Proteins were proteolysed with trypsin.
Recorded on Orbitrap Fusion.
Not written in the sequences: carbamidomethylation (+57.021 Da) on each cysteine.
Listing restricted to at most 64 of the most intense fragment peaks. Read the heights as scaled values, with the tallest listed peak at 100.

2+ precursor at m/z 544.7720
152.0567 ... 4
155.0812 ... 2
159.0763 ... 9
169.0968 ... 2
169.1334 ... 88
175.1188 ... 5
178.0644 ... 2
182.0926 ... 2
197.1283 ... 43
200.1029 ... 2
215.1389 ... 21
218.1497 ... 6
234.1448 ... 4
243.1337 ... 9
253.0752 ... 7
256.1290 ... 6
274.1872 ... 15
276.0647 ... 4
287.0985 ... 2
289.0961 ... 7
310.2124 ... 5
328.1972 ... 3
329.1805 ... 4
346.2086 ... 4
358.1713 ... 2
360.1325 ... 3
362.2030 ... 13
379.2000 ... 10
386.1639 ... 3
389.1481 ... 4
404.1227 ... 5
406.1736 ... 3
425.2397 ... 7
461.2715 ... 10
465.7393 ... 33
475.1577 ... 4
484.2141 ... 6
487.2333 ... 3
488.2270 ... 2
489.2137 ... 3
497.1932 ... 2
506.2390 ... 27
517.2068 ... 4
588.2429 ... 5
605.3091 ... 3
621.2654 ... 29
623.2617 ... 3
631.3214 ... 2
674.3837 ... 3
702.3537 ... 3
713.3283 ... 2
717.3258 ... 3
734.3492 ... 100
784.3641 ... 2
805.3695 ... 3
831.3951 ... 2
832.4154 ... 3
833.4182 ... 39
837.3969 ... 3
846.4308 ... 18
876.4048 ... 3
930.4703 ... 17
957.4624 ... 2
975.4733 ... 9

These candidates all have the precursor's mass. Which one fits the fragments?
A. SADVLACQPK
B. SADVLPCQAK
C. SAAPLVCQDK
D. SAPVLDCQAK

D - SAPVLDCQAK. Number of matched b and y ions: 4 for A, 6 for B, 3 for C and 10 for D.

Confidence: 99%
Identified fragments:
- 218.1497: y2+
- 346.2086: y3+
- 506.2390: y4+
- 621.2654: y5+
- 734.3492: y6+
- 833.4182: y7+
- 930.4703: y8+
- 465.7393: y8++
- 159.0763: b2+
- 256.1290: b3+
- 328.1972: y3-H2O+
- 329.1805: y3-NH3+
- 488.2270: y4-H2O+
- 489.2137: y4-NH3+
- 717.3258: y6-NH3+
- 169.0968: internal-AP
- 169.1334: internal-PV-CO
- 197.1283: internal-PV
- 200.1029: internal-QA
- 276.0647: internal-DC
- 289.0961: internal-CQ
- 310.2124: internal-PVL
- 360.1325: internal-CQA
- 389.1481: internal-LDC
- 404.1227: internal-DCQ
- 425.2397: internal-PVLD
- 475.1577: internal-DCQA
- 517.2068: internal-LDCQ
- 713.3283: internal-PVLDCQ